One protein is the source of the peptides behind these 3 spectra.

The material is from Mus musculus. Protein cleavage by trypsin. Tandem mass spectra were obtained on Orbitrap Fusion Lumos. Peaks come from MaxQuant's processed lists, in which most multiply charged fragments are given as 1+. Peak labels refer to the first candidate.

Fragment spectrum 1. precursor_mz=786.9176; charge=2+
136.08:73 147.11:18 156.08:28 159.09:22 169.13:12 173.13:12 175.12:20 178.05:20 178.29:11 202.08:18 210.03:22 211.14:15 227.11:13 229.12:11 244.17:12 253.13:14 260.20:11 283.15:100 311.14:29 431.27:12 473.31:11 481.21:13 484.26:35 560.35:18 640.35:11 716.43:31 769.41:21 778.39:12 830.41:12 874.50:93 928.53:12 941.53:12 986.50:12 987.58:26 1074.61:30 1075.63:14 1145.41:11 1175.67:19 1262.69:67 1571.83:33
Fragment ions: y1 (147.11) | y2 (260.20) | y4 (473.31) | y5 (560.35) | y7 (716.43) | y9 (874.50) | y10 (987.58) | y11 (1074.61) | y12 (1175.67) | y13 (1262.69) | b2 (311.14) | b4-H2O (481.21) | a2 (283.15) | internal SN (202.08) | Imm-Y (136.08)
Peptide: FYSTSLSAGVSNVLK
Assignment confidence: 99%

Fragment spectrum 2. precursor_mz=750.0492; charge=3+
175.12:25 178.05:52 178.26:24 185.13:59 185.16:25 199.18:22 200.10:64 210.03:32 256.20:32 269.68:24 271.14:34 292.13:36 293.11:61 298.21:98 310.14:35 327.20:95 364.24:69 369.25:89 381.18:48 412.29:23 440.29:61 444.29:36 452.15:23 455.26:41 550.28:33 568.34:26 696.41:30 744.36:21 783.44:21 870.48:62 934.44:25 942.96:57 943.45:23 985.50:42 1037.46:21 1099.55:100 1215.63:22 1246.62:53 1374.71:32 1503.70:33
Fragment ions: y1 (175.12) | y4²⁺ (269.68) | y6 (696.41) | y7 (783.44) | y8 (870.48) | y9 (985.50) | y10 (1099.55) | y10²⁺ (550.28) | y11 (1246.62) | y13 (1503.70) | y16²⁺ (942.96) | b3 (364.24) | y16-NH3²⁺ (934.44) | a2 (199.18) | precursor-NH3³⁺ (744.36)
Peptide: LLHPFHEQFNDSSGTHILR
Assignment confidence: 99%

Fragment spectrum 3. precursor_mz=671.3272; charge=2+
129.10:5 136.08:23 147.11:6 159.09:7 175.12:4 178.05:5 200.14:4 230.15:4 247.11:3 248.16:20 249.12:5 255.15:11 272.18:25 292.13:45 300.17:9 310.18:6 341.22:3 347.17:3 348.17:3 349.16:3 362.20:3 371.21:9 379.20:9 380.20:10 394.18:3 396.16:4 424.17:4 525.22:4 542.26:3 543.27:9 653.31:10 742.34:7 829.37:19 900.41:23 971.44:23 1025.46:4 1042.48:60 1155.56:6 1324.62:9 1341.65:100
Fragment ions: y1 (175.12) | y6 (742.34) | y7 (829.37) | y8 (900.41) | y9 (971.44) | y10 (1042.48) | y11 (1155.56) | b2 (300.17) | b3 (371.21) | y10-NH3 (1025.46) | a2 (272.18) | precursor (1341.65) | internal SGNH (396.16) | Imm-W (159.09)
Peptide: WLAAASGNHC(+57.02)VR
Assignment confidence: 99%

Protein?
Midasin (Mdn1, A2ANY6).